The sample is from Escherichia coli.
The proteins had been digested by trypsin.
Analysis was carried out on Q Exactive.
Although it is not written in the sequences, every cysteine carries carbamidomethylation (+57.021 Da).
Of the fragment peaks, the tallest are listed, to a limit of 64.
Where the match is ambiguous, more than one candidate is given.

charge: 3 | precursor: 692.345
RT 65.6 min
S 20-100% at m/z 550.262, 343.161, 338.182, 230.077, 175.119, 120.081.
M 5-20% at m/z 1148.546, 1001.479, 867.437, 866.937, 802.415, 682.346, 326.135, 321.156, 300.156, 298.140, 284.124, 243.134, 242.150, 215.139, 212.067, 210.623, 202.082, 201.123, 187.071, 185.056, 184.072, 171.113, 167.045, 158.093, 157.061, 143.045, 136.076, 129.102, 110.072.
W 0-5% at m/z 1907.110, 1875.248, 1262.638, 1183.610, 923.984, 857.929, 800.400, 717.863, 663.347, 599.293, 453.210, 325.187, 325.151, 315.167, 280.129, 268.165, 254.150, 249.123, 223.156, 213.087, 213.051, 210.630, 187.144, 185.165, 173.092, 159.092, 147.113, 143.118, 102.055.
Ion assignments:
| m/z | ion |
|---|---|
| 175.119 | y1 +R |
| 338.182 | y2 +Y |
| 453.210 | y3 +D |
| 550.262 | y4 +P |
| 663.347 | y5 +I |
| 800.400 | y6 +H |
| 1001.479 | y8 +SN |
| 1148.546 | y9 +F |
| 802.415 | y14(2+) |
| 866.937 | y15(2+) +E |
| 230.077 | b2 +ND |
| 343.161 | b3 +I |
| 158.093 | y1-17 |
| 321.156 | y2-17 |
| 857.929 | y15-18(2+) |
| 212.067 | b2-18 |
| 213.051 | b2-17 |
| 325.151 | b3-18 |
| 326.135 | b3-17 |
| 202.082 | a2 |
| 315.167 | a3 |
| 143.118 | internal GL-28 |
| 171.113 | internal GL |
| 173.092 | internal AT |
| 187.071 | internal EG |
| 187.144 | internal TL-28 |
| 213.087 | internal PD |
| 215.139 | internal TL |
| 242.150 | internal GLA |
| 243.134 | internal IE |
| 300.156 | internal IEG |
| 102.055 | imm(E) |
| 110.072 | imm(H) |
| 120.081 | imm(F) |
| 136.076 | imm(Y) |
| 867.437 | y15(2+) M+1 |
Proposed peptides:
#1 NDIEGLATLFSNHIPDYR: 0.99
Mods: none | Formula: C92H139N25O30 | Intensity explained: 74% | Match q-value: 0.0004 | Protein: Probable hydrolase YcaC (ycaC, P21367) | Taxon: Escherichia coli | Observed mass: 2074.013 Da